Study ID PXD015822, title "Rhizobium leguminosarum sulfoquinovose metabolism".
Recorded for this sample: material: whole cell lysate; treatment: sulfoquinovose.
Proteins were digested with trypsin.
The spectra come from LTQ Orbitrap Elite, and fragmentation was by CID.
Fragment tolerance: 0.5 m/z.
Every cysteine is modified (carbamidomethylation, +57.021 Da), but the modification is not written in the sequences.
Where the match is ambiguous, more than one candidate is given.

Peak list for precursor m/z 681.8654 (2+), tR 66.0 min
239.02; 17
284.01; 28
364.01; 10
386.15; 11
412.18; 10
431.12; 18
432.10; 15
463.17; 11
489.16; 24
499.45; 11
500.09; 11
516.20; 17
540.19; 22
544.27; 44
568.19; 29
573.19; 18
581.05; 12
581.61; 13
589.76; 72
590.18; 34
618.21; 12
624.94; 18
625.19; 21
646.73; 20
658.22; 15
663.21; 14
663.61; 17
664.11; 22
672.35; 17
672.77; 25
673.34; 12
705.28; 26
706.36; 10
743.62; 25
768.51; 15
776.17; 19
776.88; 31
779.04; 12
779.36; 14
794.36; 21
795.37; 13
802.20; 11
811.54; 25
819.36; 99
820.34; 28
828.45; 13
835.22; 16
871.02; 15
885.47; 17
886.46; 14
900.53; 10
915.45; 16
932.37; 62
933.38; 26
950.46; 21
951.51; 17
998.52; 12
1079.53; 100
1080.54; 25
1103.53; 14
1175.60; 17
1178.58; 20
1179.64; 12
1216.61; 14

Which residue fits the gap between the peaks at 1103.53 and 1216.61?
A residue mass of 113.08, that of leucine or isoleucine (L/I), matches the observed gap of 113.08.

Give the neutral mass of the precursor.
First m/z − 1.00728, then × 2: 1361.716 Da.

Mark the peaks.
y5 489.16; y6 618.21; y7 705.28; y8 819.36; y9 932.37; y10 1079.53; y10²⁺ 540.19; y11 1178.58; y11²⁺ 589.76; b3 284.01; b4 431.12; b5 544.27; b11 1103.53; b12 1216.61; a5 516.20; parent-H2O²⁺ 672.77; y7 13C 706.36; y8 13C 820.34; y9 13C 933.38; y10 13C 1080.54; y11 13C 1179.64

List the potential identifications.
- ALVFLNSEGGDLK - confident, 99%

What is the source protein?
Uncharacterized protein (ELI03_07755, A0A4Q8Y1Q6, Rhizobium leguminosarum), residues 57 to 69; number of other genes with the same peptide: 2.

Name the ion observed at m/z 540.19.
m/z 540.19 corresponds to y10²⁺, i.e. the last 10 residues (FLNSEGGDLK), charge 2+.